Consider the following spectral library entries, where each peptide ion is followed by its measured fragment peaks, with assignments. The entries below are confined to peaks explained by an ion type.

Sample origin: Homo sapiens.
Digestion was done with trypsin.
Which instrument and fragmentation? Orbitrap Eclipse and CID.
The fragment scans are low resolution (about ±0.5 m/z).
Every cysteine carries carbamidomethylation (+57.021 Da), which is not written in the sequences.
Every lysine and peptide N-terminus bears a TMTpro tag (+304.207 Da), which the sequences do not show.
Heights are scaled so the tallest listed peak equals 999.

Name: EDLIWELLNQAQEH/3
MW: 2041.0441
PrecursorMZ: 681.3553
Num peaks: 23
395.18 88 y3-H2O
413.23 154 y3
481.31 112 b5²⁺
484.25 190 y4
545.82 410 b6²⁺
602.46 615 b7²⁺
612.33 84 y5
658.95 592 b8²⁺
662.38 46 b3
709.31 82 y6-NH3
726.30 344 y6
727.35 121 y6 isotope
775.53 250 b4
779.83 252 b10²⁺
815.59 999 b11²⁺
822.42 55 y7-NH3
839.40 132 y7
840.52 69 y7 isotope
944.19 110 b13²⁺
952.52 77 y8
961.56 56 b5
1090.58 114 b6
1203.71 56 b7
Match probability: 99%